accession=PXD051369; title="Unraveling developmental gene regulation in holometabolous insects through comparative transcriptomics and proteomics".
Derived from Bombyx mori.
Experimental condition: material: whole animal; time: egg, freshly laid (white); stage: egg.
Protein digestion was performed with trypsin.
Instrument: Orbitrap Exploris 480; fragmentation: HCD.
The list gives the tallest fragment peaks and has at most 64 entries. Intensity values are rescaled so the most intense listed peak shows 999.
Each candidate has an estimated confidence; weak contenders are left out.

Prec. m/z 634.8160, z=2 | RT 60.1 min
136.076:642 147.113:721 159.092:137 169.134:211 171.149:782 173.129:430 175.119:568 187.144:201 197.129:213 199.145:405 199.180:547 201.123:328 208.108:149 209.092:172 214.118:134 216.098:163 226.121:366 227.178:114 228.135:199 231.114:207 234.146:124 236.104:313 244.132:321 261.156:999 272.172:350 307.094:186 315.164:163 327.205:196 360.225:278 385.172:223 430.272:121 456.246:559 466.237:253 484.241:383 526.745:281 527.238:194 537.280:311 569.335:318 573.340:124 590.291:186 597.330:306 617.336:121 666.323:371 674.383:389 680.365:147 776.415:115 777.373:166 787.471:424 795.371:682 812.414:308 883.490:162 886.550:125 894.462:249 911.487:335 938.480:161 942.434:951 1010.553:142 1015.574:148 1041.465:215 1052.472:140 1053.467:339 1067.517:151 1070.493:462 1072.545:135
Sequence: VVQFEEAYQR
Assignment confidence: 99%
Close rivals: none
PTMs: none
Elemental formula: C57H85N15O18
Mass error: -1.8 ppm
Share of listed intensity explained: 33%
Bonds covered: 7 of 9
Order taken from the database: Y8-Q9
Peak annotations:
136.076 642 immonium Y
147.113 721 unknown
159.092 137 unknown
169.134 211 unknown
171.149 782 a2
173.129 430 unknown
175.119 568 y1
187.144 201 unknown
197.129 213 unknown
199.145 405 b2
199.180 547 unknown
201.123 328 unknown
208.108 149 unknown
209.092 172 unknown
214.118 134 unknown
216.098 163 unknown
226.121 366 unknown
227.178 114 unknown
228.135 199 unknown
231.114 207 unknown
234.146 124 unknown
236.104 313 unknown
244.132 321 unknown
261.156 999 unknown
272.172 350 unknown
307.094 186 unknown
315.164 163 unknown
327.205 196 b3
360.225 278 unknown
385.172 223 unknown
430.272 121 unknown
456.246 559 unknown
466.237 253 y3
484.241 383 unknown
526.745 281 y8-H2O^2
527.238 194 y8-NH3^2
537.280 311 y4
569.335 318 unknown
573.340 124 unknown
590.291 186 unknown
597.330 306 unknown
617.336 121 unknown
666.323 371 y5
674.383 389 unknown
680.365 147 unknown
776.415 115 unknown
777.373 166 unknown
787.471 424 unknown
795.371 682 y6
812.414 308 unknown
883.490 162 unknown
886.550 125 unknown
894.462 249 unknown
911.487 335 unknown
938.480 161 unknown
942.434 951 y7
1010.553 142 unknown
1015.574 148 unknown
1041.465 215 unknown
1052.472 140 unknown
1053.467 339 y8-NH3
1067.517 151 unknown
1070.493 462 y8
1072.545 135 unknown